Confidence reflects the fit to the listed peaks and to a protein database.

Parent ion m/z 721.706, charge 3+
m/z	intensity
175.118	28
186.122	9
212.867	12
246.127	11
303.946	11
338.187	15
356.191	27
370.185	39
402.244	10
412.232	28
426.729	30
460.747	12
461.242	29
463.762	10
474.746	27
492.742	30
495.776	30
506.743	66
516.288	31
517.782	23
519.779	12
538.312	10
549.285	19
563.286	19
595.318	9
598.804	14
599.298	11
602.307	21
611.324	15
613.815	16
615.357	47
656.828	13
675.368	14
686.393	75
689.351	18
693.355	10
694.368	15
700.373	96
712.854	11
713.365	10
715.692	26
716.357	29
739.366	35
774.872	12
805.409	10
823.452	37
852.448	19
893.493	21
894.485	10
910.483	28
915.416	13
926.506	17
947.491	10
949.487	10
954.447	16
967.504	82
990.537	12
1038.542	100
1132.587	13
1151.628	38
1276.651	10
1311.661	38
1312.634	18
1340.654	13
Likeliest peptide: RINM[Oxidation]AHLC[Carbamidomethyl]IAGSHAVNGVAR (almost certain)
Molecular formula: C89H151N33O26S2
Explained intensity: 62%
Backbone bonds with an ion: 13 of 19
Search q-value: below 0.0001
Order taken from the database: R1-A5, G17-A19
Fragment annotation:
ion	m/z
y1	175.118
b6(2+)	370.185
y4	402.244
y8(2+)	412.232
b7(2+)	426.729
b8(2+)	506.743
y5	516.288
y11(2+)	519.779
b5-CH4SO	538.312
b9(2+)	563.286
b10(2+)	598.804
b5	602.307
y6	615.357
b6-CH4SO	675.368
y7	686.393
precursor-CH4SO(3+)	700.373
b6	739.366
b14(2+)	774.872
y8	823.452
b7	852.448
y9	910.483
y10-H2O	949.487
y10	967.504
y11	1038.542
y12	1151.628
b12-CH4SO	1276.651
y13	1311.661
b12	1340.654

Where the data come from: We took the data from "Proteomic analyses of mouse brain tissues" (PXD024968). Sample: Mus musculus. The enzyme used for digestion was trypsin. Instrument used: Q Exactive HF. Fragmentation used: HCD.